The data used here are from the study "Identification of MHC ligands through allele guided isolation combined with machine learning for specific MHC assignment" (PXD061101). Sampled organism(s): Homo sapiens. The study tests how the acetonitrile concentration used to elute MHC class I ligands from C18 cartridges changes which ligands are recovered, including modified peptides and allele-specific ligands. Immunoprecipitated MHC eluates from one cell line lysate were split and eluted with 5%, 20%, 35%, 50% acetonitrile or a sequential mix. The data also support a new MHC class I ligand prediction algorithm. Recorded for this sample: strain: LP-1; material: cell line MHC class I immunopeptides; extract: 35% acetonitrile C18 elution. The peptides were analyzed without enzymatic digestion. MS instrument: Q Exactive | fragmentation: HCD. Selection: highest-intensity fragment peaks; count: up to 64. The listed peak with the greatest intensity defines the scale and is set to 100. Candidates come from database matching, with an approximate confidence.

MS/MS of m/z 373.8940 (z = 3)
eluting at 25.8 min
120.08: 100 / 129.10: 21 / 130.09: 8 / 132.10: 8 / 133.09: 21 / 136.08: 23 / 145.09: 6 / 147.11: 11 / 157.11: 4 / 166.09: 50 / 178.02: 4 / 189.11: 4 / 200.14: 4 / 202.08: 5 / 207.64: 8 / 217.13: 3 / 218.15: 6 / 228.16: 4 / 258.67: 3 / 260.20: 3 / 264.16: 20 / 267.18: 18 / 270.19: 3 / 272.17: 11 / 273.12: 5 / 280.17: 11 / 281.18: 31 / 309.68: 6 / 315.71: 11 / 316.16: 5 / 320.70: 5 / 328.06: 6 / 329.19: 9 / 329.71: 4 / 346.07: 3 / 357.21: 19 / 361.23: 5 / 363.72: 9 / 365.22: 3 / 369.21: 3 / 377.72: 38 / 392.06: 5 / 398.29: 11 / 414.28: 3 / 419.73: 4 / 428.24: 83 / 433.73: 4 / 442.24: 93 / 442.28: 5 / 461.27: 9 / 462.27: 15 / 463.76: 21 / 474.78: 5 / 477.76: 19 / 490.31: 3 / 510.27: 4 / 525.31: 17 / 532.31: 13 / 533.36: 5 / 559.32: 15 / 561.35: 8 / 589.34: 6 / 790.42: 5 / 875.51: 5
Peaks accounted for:
mz,ion
147.11,y1
218.15,y2
365.22,y3
462.27,y4
559.32,y5
280.17,y5^2+
270.19,b2
398.29,b3
561.35,b4
281.18,b4^2+
329.71,b5^2+
129.10,y1-18
130.09,y1-17
200.14,y2-18
272.17,b4-18^2+
320.70,b5-18^2+
533.36,a4
316.16,internal-PFA
120.08,imm F
136.08,imm Y
Interpretation: RLKYPPFAK (99%)
PTMs: none; Calculated monoisotopic mass: 1118.6600 Da; Share of listed intensity explained: 34%; Source protein: 3'-5' exoribonuclease 1 (ERI1, Q8IV48); Taxon: Homo sapiens